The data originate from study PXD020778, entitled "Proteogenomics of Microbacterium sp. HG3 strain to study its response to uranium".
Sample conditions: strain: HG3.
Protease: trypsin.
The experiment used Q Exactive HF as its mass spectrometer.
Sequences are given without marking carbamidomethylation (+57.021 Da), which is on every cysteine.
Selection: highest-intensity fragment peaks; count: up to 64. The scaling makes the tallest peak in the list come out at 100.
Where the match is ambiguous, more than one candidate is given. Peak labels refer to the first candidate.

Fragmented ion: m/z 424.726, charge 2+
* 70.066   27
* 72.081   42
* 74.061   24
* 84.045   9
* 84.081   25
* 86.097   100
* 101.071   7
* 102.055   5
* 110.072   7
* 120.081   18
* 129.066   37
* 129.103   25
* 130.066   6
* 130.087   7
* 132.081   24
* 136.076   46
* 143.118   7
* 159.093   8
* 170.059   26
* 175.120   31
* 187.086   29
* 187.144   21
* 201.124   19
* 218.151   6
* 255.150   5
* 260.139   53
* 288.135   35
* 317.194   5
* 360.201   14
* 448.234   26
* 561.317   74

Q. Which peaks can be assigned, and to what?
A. 175.120 is y1+, 317.194 is y3+, 448.234 is y4+, 561.317 is y5+, 288.135 is b2+, 74.061 is a1+, 260.139 is a2+, 86.097 is L/I immonium, 159.093 is W immonium

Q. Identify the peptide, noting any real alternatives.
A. TWLMAAR [almost certain]

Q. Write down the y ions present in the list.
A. y1, y3, y4 and y5.

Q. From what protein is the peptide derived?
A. Uncharacterized protein (NMQ05_16915, A0ACD4B509, Microbacterium maritypicum), residues 177 to 183; the same sequence is also encoded elsewhere (other genes: 2).